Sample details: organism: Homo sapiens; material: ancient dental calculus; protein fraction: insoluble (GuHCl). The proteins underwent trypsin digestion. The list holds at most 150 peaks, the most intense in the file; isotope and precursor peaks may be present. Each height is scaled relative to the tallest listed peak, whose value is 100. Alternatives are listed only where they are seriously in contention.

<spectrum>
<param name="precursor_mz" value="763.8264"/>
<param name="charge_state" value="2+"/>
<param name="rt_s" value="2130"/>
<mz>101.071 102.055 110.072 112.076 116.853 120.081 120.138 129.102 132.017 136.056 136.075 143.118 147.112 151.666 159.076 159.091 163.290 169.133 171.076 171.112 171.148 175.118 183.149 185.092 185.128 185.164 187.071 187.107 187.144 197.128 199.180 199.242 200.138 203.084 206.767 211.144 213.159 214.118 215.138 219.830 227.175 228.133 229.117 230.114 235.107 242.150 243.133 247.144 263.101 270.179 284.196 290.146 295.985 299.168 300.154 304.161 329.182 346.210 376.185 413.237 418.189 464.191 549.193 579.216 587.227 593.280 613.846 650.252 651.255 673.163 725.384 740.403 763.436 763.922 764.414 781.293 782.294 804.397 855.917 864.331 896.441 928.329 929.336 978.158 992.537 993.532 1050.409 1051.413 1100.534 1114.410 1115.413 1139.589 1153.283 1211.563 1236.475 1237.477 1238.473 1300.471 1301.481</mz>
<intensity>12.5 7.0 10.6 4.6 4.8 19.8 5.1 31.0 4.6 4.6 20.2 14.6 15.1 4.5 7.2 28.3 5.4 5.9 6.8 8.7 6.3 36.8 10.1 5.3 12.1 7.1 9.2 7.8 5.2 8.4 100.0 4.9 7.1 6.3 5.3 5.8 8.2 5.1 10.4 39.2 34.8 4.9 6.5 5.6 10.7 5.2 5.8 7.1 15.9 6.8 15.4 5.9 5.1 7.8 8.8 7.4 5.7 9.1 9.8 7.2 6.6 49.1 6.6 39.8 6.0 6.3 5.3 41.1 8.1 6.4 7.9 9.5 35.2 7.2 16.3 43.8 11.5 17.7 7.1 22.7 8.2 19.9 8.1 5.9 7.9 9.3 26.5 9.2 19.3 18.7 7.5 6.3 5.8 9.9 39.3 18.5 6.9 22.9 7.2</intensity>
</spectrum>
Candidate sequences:
* LIGEWM(ox)MADC(cam)ER [99%]
PTMs: oxidation on M6 and carbamidomethylation on C10 | Monoisotopic mass: 1525.6364 Da | Share of listed intensity explained: 50% | Bonds covered: 10 of 11 | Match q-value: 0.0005 | Measured neutral mass: 1525.638 Da | Order taken from the database: none
Fragment matches: y1 at 175.118, y2 at 304.161, y3 at 464.191, y4 at 579.216, y5 at 650.252, y6 at 781.293, y7 at 928.329, y8 at 1114.410, y10 at 1300.471, b2 at 227.175, b3 at 284.196, b4 at 413.237, y7-CH4SO at 864.331, y8-CH4SO at 1050.409, y8-NH3^2 at 549.193, y10-CH4SO at 1236.475, a2 at 199.180, int IGE at 300.154, E immonium at 102.055, W immonium at 159.091, y5 isotope at 651.255, y6 isotope at 782.294, y7 isotope at 929.336, y8-CH4SO isotope at 1051.413, y8 isotope at 1115.413, y10-CH4SO isotope at 1237.477, y10-CH4SO 2nd isotope at 1238.473, y10 isotope at 1301.481